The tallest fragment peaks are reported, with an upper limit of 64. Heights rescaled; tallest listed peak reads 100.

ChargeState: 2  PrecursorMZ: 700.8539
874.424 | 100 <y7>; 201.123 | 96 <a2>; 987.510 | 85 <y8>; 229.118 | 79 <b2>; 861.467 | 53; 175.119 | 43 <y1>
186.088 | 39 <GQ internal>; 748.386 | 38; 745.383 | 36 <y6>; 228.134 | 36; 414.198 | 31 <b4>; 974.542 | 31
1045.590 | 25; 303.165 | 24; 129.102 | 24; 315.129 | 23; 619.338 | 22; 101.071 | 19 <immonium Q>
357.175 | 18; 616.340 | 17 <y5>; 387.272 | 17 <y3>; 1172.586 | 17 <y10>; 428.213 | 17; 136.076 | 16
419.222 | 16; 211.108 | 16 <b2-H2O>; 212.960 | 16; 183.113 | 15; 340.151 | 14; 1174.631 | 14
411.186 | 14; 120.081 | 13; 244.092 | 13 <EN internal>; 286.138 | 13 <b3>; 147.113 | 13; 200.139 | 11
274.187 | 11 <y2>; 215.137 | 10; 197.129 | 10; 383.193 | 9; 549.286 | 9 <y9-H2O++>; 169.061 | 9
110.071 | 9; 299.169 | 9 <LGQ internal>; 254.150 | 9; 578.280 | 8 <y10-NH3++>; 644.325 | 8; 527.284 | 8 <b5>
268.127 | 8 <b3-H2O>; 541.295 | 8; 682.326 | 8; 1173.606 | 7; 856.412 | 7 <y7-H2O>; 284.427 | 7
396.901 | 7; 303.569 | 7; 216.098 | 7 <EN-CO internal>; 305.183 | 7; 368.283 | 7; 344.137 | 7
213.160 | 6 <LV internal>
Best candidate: DLGQIEENDLVR [firm, 99%]
Mods: none
Monoisotopic mass: 1399.6943 Da
Precursor mass error: -0.8 ppm
Explained intensity: 54%
Protein match: Disco interacting B (DIP2B, F1MLE1)
Protein's organism: Bos taurus
Observed mass: 1399.693 Da
Stretches of unproven order: D1-L2, N8-D9
Another precursor seems to contribute: LNEALLESINSAK (2+), giving y1 147.113, b2 228.134, y3 305.183, b3 357.175, y4 419.222, b4 428.213, b5 541.295, y6 619.338, y7 748.386, y8 861.467, y10 1045.590, y11 1174.631

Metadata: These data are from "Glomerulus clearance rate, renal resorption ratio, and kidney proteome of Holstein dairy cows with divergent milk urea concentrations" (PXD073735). Species: Bos taurus. Conditions of this sample: strain: German Holstein; material: kidney cortex and medulla; medium: total mixed ration, 15% crude protein. enzyme=trypsin. MS used: Q Exactive HF.